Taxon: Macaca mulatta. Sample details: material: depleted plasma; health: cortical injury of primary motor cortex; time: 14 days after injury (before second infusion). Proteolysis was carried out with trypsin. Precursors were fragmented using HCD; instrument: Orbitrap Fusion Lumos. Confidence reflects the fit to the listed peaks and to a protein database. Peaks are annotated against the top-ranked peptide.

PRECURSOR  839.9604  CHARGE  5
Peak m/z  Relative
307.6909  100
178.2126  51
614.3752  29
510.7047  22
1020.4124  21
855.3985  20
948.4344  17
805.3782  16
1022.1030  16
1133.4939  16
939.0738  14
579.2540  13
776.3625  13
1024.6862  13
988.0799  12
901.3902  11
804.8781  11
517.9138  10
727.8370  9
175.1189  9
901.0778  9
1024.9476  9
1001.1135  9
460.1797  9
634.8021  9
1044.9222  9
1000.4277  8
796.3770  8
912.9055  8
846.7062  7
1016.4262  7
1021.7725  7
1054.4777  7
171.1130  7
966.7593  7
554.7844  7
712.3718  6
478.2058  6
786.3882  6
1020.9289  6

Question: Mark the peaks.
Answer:
y1: 175.1189
y5: 614.3752
y5²⁺: 307.6909
y9²⁺: 554.7844
y10²⁺: 634.8021
y11²⁺: 727.8370
y12²⁺: 776.3625
y12³⁺: 517.9138
y13²⁺: 804.8781
y14²⁺: 855.3985
y15²⁺: 912.9055
y16²⁺: 948.4344
y18²⁺: 1054.4777
y21³⁺: 846.7062
y22³⁺: 901.0778
y23³⁺: 939.0738
y24³⁺: 988.0799
y25³⁺: 1021.7725
b5: 579.2540
b9: 1020.4124
b9²⁺: 510.7047
b10: 1133.4939
b17²⁺: 1044.9222
y6-NH3: 712.3718
a2: 171.1130
int PENH: 478.2058
y13²⁺ iso1: 805.3782
y25³⁺ iso1: 1022.1030

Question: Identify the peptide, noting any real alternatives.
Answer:
- TPENHPNDDLTM(+15.99)NYC(+57.02)RNPDADTGPWC(+57.02)FTMDPSVRR [confident, 99%]